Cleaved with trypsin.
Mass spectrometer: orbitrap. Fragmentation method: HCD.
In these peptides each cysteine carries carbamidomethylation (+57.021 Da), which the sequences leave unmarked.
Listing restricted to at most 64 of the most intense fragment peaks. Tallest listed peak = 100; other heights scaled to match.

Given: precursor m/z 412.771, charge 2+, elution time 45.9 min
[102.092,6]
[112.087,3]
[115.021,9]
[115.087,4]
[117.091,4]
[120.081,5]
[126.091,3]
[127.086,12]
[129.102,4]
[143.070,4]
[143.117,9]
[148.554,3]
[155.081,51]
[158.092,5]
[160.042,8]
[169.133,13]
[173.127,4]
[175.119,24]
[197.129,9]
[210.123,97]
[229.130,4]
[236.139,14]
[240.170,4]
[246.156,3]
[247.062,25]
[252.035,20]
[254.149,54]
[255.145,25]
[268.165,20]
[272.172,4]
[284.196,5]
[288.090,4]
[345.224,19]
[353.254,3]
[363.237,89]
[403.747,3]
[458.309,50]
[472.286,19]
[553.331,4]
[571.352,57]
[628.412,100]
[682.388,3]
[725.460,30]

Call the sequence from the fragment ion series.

Since the precursor at m/z 412.771 has charge 2+, its neutral mass is 823.527 Da.

The y series is read from the C-terminus and starts from water plus a proton (19.018):
y1 175.119: +156.101 = R
y2 246.156: +71.037 = A
y3 345.224: +99.068 = V
y4 458.309: +113.085 = L/I
y6 628.412: +170.103 = possibly A + V, or G + L/I (order not shown)
y7 725.460: +97.048 = P
Between the last y ion and the whole peptide (MH+): 99.07 = V

b ladder (N-terminus first), start = proton (1.007):
b2 197.129: +196.122 = possibly P + V (order not shown)
b3 254.149: +57.020 = G

Across the two ladders, b 254.149 to the complement of y 458.309: 113.08 = L/I

The assignment is VPGIIVAR, and calculation gives its mass as 823.528 Da. The ladders do not distinguish L from I.

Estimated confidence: secure
Matched peaks:
y1	175.119
y2	246.156
y3	345.224
y4	458.309
y6	628.412
y7	725.460
y7^2+	363.237
b2	197.129
b3	254.149
y1-NH3	158.092
y2-NH3	229.130
b3-H2O	236.139
a2	169.133
internal PG-CO	127.086
internal PG	155.081
internal PGI	268.165
internal GII	284.196
imm R-NH3	112.087